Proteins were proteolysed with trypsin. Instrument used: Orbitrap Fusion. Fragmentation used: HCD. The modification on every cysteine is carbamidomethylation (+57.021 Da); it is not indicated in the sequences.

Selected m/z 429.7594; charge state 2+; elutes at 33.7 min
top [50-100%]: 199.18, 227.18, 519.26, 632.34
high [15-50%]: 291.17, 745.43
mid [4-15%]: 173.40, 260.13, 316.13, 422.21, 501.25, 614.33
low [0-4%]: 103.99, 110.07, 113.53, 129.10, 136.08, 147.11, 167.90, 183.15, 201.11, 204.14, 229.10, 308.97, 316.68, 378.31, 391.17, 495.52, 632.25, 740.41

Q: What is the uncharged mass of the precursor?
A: 857.504 Da, obtained as 2 × (m/z − 1.00728).

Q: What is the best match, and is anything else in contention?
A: ILLPMSGK (confidence 0.99)

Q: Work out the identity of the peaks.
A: [(129.10, "y1-H2O"), (147.11, "y1"), (199.18, "a2"), (201.11, "int(PM-CO)"), (204.14, "y2"), (227.18, "b2"), (229.10, "int(PM)"), (260.13, "y5++"), (291.17, "y3"), (316.13, "int(PMS)"), (316.68, "y6++"), (422.21, "y4"), (501.25, "y5-H2O"), (519.26, "y5"), (614.33, "y6-H2O"), (632.34, "y6"), (745.43, "y7")]